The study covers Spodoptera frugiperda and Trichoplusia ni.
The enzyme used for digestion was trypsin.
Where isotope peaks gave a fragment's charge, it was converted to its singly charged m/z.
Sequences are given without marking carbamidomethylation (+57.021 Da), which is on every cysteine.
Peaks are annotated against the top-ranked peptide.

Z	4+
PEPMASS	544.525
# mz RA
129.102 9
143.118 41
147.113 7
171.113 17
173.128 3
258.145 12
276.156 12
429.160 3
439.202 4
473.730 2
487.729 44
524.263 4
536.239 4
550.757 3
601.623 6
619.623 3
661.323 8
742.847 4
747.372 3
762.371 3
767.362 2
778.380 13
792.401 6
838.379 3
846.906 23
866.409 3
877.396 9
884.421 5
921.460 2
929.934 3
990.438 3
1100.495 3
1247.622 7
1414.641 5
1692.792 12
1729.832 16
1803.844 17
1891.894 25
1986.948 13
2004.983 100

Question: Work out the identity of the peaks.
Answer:
147.11: y(1)
276.16: y(2)
747.37: y(6)
884.42: y(7)
1100.50: y(9)
550.76: y(9)++
742.85: y(13)++
778.38: y(14)++
1692.79: y(15)
846.91: y(15)++
1891.89: y(17)
473.73: y(17)++++
2004.98: y(18)
171.11: b(2)
129.10: y(1)-H2O
258.15: y(2)-H2O
866.41: y(7)-H2O
838.38: y(15)-NH3++
1803.84: y(16)-NH3
1986.95: y(18)-H2O
143.12: a(2)

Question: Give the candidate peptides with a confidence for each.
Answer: AVLAQHAEAALSEHNNKDEK
Confidence: secure, 99%
Other candidates: nothing close